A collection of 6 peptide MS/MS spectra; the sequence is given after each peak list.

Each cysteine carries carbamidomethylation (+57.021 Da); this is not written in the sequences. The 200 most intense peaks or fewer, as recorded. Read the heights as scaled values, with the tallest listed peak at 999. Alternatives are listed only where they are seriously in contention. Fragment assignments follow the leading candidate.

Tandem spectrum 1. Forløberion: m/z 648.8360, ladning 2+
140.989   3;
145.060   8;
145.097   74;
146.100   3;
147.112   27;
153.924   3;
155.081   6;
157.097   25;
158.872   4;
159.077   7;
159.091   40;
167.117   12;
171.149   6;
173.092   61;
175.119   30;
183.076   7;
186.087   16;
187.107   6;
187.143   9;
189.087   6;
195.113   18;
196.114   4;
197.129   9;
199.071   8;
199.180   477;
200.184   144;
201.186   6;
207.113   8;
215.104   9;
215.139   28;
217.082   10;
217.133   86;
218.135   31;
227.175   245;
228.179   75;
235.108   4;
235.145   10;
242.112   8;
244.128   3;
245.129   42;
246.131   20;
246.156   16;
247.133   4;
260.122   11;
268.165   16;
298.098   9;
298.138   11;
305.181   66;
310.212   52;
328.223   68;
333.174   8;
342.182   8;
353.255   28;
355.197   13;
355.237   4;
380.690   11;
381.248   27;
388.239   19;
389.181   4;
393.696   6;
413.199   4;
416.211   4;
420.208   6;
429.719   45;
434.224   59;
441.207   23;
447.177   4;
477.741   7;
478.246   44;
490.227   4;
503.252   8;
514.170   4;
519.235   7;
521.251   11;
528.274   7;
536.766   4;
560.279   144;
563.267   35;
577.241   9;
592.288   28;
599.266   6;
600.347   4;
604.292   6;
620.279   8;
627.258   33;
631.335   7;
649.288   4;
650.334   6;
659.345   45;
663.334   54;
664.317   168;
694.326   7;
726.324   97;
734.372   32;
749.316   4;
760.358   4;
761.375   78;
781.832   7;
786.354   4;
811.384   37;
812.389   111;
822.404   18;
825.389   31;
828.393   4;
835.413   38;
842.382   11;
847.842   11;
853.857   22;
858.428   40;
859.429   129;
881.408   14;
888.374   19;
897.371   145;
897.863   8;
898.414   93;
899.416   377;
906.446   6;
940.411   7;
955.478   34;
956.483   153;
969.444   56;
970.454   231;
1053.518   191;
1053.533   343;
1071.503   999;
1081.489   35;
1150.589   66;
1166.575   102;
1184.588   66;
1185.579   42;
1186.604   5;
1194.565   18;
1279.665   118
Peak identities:
y1 +K	147.112
y3 +SA	305.181
y4 +E	434.224
y5 +E	563.267
y6 +T	664.317
y7 +F	811.384
y8 +S	898.414
y9 +A	969.444
b2 +IL	227.175
b3 +T	328.223
y4-H2O	416.211
b3-H2O	310.212
b4-H2O	381.248
a2	199.180
internal-TAS-H2O	242.112
internal-TAS	260.122
a2 isotope	200.184
a2 2nd isotope	201.186
b2 isotope	228.179
Potential peptides:
- ILTASFTEESAK	0.99

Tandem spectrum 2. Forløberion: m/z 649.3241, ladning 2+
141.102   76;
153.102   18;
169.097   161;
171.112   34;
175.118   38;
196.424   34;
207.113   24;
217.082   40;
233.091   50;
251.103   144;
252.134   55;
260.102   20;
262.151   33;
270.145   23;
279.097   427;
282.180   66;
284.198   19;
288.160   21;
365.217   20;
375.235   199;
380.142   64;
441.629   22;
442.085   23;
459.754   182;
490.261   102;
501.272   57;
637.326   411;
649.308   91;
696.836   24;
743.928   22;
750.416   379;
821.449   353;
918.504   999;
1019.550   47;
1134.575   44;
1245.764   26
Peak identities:
y1 +R	175.118
y2 +S	262.151
y3 +I	375.235
y4 +D	490.261
y5 +F	637.326
y6 +I	750.416
y7 +A	821.449
y8 +P	918.504
y8++	459.754
y9 +T	1019.550
y10 +D	1134.575
b2 +YD	279.097
b3 +T	380.142
y9-H2O++	501.272
a2	251.103
internal-PA-CO	141.102
internal-PA	169.097
internal-DT	217.082
internal-TPA-H2O	252.134
internal-TPA	270.145
internal-PAI	282.180
Potential peptides:
- YDTPAIFDISR	0.99

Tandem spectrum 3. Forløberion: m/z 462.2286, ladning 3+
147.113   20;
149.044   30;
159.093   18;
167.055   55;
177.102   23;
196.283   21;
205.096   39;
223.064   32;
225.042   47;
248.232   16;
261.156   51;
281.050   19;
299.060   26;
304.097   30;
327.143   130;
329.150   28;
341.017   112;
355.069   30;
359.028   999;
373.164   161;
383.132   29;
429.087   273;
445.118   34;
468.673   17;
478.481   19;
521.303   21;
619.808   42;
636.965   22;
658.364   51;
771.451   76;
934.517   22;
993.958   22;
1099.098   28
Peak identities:
y1 +K	147.113
y2 +N	261.156
y4 +FL	521.303
y5 +H	658.364
y6 +L	771.451
y7 +Y	934.517
b2 +FG	205.096
a2	177.102
Potential peptides:
- FGDMYLHFLNK	0.90

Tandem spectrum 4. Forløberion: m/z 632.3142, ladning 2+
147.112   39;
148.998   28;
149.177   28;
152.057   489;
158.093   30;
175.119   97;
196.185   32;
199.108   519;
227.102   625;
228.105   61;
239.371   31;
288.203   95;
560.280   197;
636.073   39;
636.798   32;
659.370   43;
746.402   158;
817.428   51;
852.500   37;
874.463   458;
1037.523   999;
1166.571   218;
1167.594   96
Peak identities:
y1 +R	175.119
y2 +L	288.203
y5 +LEE	659.370
y6 +S	746.402
y8 +GA	874.463
y9 +Y	1037.523
y10 +E	1166.571
b2 +PE	227.102
y1-NH3	158.093
a2	199.108
b2 isotope	228.105
Potential peptides:
- PEYGASLEELR	0.99

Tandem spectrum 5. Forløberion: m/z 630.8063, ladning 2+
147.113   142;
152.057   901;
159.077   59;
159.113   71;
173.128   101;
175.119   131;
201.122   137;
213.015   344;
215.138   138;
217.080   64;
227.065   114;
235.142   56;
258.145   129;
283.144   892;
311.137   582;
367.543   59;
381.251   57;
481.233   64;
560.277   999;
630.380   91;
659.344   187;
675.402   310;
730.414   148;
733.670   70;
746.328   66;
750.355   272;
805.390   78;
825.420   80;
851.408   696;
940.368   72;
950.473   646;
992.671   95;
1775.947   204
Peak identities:
y1 +R	175.119
y7	750.355
y8 +T	851.408
y9 +V	950.473
b2 +YF	311.137
a2	283.144
internal-VT-CO	173.128
internal-VT	201.122
internal-TL	215.138
Potential peptides:
- YFVTCSTLGGR	0.90

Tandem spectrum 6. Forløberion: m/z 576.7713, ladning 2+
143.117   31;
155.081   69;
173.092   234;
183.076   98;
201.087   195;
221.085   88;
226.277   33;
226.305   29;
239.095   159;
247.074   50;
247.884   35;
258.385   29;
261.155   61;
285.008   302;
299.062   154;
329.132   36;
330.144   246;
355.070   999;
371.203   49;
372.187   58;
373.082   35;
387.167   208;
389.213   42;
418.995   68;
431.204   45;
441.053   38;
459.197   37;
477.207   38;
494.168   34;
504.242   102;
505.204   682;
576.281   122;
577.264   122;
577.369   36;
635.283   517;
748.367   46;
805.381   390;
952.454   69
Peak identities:
y2 +NK	261.155
y3 +Q	389.213
y4 +D	504.242
y5 +M	635.283
y6 +I	748.367
y7 +G	805.381
y8 +F	952.454
b2 +EA	201.087
y3-H2O	371.203
y3-NH3	372.187
b2-H2O	183.076
b3-H2O	330.144
b4-H2O	387.167
a2	173.092
internal-MD	247.074
Potential peptides:
- EAFGIMDQNK	0.99

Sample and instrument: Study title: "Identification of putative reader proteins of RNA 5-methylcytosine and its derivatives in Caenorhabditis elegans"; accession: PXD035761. Species: Caenorhabditis elegans. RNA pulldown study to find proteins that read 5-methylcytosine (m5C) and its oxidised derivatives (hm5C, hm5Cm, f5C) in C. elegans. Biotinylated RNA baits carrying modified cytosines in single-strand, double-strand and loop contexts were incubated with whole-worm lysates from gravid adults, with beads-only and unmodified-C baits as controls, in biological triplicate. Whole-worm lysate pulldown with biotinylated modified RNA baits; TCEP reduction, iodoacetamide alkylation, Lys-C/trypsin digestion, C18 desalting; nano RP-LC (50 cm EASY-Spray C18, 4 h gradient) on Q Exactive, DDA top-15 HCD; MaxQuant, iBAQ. The peptides result from digestion with trypsin. The instrument was Q Exactive. Fragment peaks have been charge-reduced to 1+ wherever their charge could be determined.